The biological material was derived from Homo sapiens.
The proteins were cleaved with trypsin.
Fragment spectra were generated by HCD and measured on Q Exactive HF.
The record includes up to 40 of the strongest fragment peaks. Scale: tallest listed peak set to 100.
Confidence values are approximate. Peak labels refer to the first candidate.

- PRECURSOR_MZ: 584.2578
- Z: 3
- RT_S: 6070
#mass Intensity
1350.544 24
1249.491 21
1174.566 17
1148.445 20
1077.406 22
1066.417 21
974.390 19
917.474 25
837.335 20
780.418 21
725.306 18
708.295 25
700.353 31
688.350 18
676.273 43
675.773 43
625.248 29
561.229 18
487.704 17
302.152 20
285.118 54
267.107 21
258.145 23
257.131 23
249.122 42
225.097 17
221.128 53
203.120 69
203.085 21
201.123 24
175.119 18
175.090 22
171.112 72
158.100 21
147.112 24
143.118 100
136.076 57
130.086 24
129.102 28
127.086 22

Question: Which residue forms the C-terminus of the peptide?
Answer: Glutamate, written E.

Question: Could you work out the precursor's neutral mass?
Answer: 1749.752 Da, the result of (m/z minus 1.00728) times 3.

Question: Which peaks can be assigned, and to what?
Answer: 143.118: a2 | 171.112: b2 | 175.090: internal-AM-CO | 201.123: internal-VT | 203.085: internal-AM | 267.107: y2-H2O | 285.118: y2 | 302.152: b3 | 487.704: y7++ | 561.229: y4 | 625.248: y10++ | 675.773: y11++ | 676.273: y11++ M+1 | 708.295: y5 | 725.306: y12++ | 837.335: y6 | 974.390: y7 | 1077.406: y8 | 1148.445: y9 | 1249.491: y10 | 1350.544: y11

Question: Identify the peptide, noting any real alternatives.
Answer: {"VAMVTTACHEFFEHE": "firm"}

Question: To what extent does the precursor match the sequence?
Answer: That is an error of +1.4 ppm, since the calculated m/z is 584.2570.

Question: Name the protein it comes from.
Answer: Protein S100-B (S100B, P04271), residues 78 to 92.

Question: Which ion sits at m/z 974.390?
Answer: At m/z 974.390: y7, corresponding to the last 7 residues (HEFFEHE), charge 1+.